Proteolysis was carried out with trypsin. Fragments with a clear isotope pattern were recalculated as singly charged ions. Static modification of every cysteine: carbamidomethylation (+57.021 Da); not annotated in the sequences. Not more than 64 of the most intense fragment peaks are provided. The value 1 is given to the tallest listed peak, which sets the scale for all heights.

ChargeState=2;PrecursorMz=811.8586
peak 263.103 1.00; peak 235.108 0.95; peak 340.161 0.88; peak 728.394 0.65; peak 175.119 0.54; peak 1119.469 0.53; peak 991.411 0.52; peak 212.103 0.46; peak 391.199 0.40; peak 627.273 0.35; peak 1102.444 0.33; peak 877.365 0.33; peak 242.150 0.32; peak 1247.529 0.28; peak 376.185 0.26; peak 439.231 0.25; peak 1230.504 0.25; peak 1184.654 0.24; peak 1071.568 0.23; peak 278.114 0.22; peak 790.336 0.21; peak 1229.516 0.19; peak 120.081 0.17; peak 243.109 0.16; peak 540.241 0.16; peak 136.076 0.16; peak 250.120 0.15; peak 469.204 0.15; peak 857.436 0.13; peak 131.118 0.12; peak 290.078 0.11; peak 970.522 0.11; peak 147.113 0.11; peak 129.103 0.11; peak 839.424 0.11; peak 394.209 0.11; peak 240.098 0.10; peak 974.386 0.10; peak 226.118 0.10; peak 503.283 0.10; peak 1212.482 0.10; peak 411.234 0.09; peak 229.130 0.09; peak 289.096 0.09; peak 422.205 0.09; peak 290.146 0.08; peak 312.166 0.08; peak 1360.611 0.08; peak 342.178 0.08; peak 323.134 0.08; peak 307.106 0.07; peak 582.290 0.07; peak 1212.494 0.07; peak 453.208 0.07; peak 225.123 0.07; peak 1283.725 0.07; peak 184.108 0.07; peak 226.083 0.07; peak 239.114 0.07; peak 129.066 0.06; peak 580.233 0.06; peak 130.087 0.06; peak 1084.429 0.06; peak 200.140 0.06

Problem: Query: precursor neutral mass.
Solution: 1621.703 Da, calculated as (m/z − 1.00728) × 2.

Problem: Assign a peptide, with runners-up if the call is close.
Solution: DFLQQNSYSSYDR (high, 99%)

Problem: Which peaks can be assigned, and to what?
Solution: 120.081 immonium F, 136.076 immonium Y, 175.119 y1, 235.108 a2, 242.150 internal LQ, 243.109 internal QN, 263.103 b2, 290.146 y2, 376.185 b3, 453.208 y3, 540.241 y4, 627.273 y5, 790.336 y6, 877.365 y7, 974.386 y8-NH3, 991.411 y8, 1102.444 y9-NH3, 1119.469 y9, 1229.516 y10-H2O, 1230.504 y10-NH3, 1247.529 y10, 1360.611 y11

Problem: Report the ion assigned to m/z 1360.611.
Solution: You are looking at y11 at m/z 1360.611, which corresponds to the last 11 residues (LQQNSYSSYDR), charge 1+.

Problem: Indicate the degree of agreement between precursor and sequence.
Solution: m/z (calc) = 811.8577; error = +1.1 ppm.

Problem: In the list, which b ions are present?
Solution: b2 and b3.